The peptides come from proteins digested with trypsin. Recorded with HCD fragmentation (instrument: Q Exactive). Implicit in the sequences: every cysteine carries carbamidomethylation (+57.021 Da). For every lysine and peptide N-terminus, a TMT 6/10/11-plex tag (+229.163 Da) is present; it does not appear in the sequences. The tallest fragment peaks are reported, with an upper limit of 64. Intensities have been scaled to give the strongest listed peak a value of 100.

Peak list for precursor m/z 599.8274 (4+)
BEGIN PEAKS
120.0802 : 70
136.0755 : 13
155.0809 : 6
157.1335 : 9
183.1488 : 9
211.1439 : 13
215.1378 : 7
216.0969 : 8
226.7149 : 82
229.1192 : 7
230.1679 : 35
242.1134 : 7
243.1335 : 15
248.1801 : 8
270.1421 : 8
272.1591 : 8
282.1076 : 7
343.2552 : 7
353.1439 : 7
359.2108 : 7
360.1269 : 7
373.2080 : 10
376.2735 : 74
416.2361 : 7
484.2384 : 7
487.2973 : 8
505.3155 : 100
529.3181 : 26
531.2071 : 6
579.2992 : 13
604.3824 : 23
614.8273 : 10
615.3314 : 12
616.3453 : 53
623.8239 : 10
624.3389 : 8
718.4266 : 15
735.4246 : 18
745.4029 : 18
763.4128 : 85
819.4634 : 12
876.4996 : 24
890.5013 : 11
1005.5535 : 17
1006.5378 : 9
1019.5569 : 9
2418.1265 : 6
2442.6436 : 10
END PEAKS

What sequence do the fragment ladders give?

The 4+ precursor ion, m/z 599.8274, has neutral mass 2395.280 Da.

The y series goes from the C-terminus, and its starting value is water plus a proton (19.018):
y1 376.2735: +357.2557 = K(+229.16)
y2 505.3155: +129.0420 = E
y3 604.3824: +99.0669 = V
y4 718.4266: +114.0442 = N
y5 819.4634: +101.0368 = T
y6 890.5013: +71.0379 = A
y7 1019.5569: +129.0556 = E
The whole peptide (MH+) lies 1376.73 above the last y ion, matching an unassigned stretch

b ladder, starting at 1.007 for a proton, read from the N-terminus:
b1 359.2108: +358.2035 = E with the terminal +229.16
b2 416.2361: +57.0253 = G
b3 529.3181: +113.0820 = L/I
b4 616.3453: +87.0272 = S
b5 763.4128: +147.0675 = F
b6 876.4996: +113.0868 = L/I
b7 1005.5535: +129.0539 = E

b 1005.5535 plus y 1019.5569 differs from the neutral mass plus two protons by 372.18 = an unassigned stretch

From these steps alone: EGLSFLE<372.18>EATNVEK. L is written for L/I.

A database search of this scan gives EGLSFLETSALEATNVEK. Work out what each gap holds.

TSAL weighs 372.201, for the gap of 372.18.
Total: 2395.289 Da calculated, 2395.280 Da from the precursor.

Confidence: firm
Identified fragments: 376.2735 -> y1, 505.3155 -> y2, 604.3824 -> y3, 718.4266 -> y4, 819.4634 -> y5, 890.5013 -> y6, 1019.5569 -> y7, 359.2108 -> b1, 416.2361 -> b2, 529.3181 -> b3, 616.3453 -> b4, 763.4128 -> b5, 876.4996 -> b6, 1005.5535 -> b7, 487.2973 -> y2-H2O, 745.4029 -> b5-H2O, 735.4246 -> a5, 215.1378 -> internal LE-CO, 216.0969 -> internal TN, 229.1192 -> internal VE, 243.1335 -> internal LE, 272.1591 -> internal SAL, 373.2080 -> internal TSAL, 120.0802 -> Imm-F, 230.1679 -> cleaved tag